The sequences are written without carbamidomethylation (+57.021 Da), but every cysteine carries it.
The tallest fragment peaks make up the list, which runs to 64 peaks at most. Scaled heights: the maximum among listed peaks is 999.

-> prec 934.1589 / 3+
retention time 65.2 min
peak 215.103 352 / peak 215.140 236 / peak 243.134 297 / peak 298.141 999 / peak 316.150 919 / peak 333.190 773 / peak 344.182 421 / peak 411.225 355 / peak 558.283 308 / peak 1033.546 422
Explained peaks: 333.190 [y_3] | 1033.546 [y_9] | 215.103 [b_2] | 316.150 [b_3] | 558.283 [b_5] | 298.141 [b_3-H2O] | 411.225 [b_4-H2O] | 215.140 [internal TI] | 243.134 [internal IE] | 344.182 [internal TIE]
Top candidate: DVTIEIEGKPDLLASADKPFRGDASR - 0.60

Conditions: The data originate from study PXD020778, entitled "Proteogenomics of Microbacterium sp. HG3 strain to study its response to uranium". The sample analysed here came from Microbacterium sp. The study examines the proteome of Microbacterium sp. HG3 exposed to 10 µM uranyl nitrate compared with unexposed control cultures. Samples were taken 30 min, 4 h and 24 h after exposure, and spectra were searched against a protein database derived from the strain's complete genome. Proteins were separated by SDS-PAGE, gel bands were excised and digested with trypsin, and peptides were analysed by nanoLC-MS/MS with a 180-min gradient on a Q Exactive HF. Experimental condition: strain: HG3. The proteins had been digested by trypsin. The instrument in this experiment was Q Exactive HF.